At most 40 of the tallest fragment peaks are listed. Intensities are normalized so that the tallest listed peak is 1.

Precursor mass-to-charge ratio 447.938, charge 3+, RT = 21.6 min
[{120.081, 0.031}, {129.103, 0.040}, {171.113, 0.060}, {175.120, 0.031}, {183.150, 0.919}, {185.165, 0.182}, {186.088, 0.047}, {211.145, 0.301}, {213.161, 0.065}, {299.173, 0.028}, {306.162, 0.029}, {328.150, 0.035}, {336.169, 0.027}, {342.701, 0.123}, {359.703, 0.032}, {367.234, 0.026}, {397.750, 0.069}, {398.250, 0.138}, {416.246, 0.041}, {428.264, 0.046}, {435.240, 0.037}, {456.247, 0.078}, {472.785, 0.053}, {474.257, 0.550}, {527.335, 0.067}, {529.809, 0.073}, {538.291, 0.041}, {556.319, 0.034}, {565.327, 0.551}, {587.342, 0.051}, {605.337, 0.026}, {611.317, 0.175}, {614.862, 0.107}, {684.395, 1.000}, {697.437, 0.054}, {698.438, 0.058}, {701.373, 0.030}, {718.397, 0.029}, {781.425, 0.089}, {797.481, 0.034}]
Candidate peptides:
1. LVANLITASGARR (weak, 50%)
2. LVANLLTASGARR (weak, 50%)
Observed mass: 1340.792 Da
Annotation, taking the likeliest candidate: y1 (175.12), a2 (185.17), b2 (213.16), internal ANL (299.17), y7++ (359.70), y8++ (416.25), y9++ (472.79), y10++ (529.81), y11-H2O++ (556.32), y11++ (565.33), y12++ (614.86), y7-NH3 (701.37), y7 (718.40)

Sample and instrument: The sample comes from Desulfofundulus sp. TPOSR. Cell pellets sonicated in Tris-HCl, reduced (DTT), denatured (urea), alkylated (acrylamide), protein aggregation capture on magnetic beads, trypsin digestion, C8 cleanup; nanoLC C18 50 min gradient, Orbitrap Exploris 480 MS/MS, label-free quantification. Recorded for this sample: strain: TPOSR (DSM 110707); genome: GCF_011393055.1; material: cells; treatment: lactate (20 mM) as electron donor; time: mid-exponential phase. Enzyme used for proteolysis: trypsin. Spectra from Orbitrap Exploris 480, fragmentation method HCD.